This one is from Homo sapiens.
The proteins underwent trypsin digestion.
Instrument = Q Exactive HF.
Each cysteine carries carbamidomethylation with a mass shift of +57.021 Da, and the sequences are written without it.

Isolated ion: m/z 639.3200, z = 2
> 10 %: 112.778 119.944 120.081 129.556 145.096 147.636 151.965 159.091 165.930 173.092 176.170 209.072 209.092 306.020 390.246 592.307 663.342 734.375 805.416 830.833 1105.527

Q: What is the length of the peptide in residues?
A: The peptide is 13 residues long.

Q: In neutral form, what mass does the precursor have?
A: 1276.625 Da, calculated as (m/z − 1.00728) × 2.

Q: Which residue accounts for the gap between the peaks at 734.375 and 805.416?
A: Spacing 71.041 -> alanine (A), residue mass 71.037.

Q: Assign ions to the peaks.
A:
ion	m/z
y(3)	390.25
y(5)	592.31
y(6)	663.34
y(7)	734.38
y(8)	805.42
b(2)	173.09
a(2)	145.10
Imm-W	159.09

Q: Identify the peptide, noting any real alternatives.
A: TAGGWAAASDSRK
Posterior probability: 90%

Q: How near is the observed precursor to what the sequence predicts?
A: Since the calculated m/z is 639.3153, the error works out to +7.4 ppm.

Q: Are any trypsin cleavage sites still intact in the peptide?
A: It contains 1, located after R12.

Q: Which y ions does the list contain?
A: y3, y5, y6, y7 and y8.

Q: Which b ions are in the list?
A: b2.